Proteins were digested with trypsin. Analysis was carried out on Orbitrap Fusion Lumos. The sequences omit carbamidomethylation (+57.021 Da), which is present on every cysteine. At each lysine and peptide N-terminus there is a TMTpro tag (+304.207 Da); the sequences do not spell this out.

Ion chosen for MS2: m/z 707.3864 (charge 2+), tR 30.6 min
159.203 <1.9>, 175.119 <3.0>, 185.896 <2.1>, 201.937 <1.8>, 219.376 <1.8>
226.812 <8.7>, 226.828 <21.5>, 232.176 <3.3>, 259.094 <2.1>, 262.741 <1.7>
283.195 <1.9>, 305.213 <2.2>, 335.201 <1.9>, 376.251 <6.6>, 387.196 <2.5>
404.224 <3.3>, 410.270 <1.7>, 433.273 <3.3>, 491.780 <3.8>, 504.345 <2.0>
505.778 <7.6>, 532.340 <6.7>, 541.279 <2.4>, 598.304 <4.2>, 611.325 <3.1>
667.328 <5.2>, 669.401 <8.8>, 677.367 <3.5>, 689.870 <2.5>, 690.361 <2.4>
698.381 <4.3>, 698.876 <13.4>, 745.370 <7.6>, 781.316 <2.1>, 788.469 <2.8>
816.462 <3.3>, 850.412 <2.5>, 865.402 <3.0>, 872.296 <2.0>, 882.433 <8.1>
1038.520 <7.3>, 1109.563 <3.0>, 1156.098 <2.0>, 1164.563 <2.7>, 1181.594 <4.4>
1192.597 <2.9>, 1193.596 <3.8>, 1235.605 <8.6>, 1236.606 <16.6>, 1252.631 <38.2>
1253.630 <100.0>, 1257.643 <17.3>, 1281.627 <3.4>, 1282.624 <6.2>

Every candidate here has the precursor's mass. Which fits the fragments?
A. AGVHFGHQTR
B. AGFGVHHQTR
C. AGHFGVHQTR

It's A: AGVHFGHQTR.

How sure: 0.99
Fragment assignments: p-NH3++ at 698.876, b4+ at 669.401, y7+ at 882.433, y6+ at 745.370, b7++ at 505.778, y9+ at 1038.520, b3+ at 532.340, b1+ at 376.251, p-H2O++ at 698.381, y5+ at 598.304, b5+ at 816.462, y3+ at 404.224, b2+ at 433.273, b9-H2O++ at 611.325, y1+ at 175.119, y7-NH3+ at 865.402, a5+ at 788.469, y3-NH3+ at 387.196, y4+ at 541.279, tag ion at 305.213, a3+ at 504.345